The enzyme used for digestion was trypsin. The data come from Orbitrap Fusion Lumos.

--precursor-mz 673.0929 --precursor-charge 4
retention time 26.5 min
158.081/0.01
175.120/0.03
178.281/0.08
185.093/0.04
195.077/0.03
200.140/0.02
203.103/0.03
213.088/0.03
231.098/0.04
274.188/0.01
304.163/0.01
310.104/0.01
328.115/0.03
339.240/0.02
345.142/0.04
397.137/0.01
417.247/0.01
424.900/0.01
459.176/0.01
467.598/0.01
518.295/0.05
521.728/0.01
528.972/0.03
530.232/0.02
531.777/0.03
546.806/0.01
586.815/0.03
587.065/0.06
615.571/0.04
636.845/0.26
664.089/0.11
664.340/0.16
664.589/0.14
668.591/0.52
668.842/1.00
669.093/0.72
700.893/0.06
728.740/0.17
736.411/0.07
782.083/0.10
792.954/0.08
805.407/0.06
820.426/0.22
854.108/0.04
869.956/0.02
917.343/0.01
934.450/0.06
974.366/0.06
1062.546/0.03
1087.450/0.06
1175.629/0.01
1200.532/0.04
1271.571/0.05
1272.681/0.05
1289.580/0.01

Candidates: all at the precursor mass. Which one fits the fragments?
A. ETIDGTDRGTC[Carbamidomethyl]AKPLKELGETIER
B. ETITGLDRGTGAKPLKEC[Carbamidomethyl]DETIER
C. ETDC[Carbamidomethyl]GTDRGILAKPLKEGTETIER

The answer is C. Matched ions (b and y): 7 for A, 7 for B and 23 for C.

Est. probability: 99%
Ions assigned: {"175.120": "y1", "200.140": "internal AK", "203.103": "a2", "213.088": "b2-H2O", "231.098": "b2", "304.163": "y2", "328.115": "b3-H2O", "339.240": "internal KPL", "417.247": "y3", "424.900": "y11+++", "459.176": "b8-H2O++", "467.598": "y12+++", "518.295": "y4", "528.972": "y14+++", "531.777": "y9++", "586.815": "y21++++", "587.065": "y21++++ iso1", "615.571": "y22++++", "636.845": "y11++", "668.591": "precursor-H2O++++", "668.842": "precursor-NH3++++", "669.093": "precursor-NH3++++ iso1", "700.893": "y12++", "728.740": "y20+++", "736.411": "y13++", "782.083": "y21+++", "792.954": "y14++", "805.407": "y7", "820.426": "y22+++", "854.108": "y23+++", "917.343": "b8-H2O", "934.450": "y8", "974.366": "b9-H2O", "1062.546": "y9", "1087.450": "b10-H2O", "1175.629": "y10", "1200.532": "b11-H2O", "1271.571": "b12-H2O", "1272.681": "y11", "1289.580": "b12"}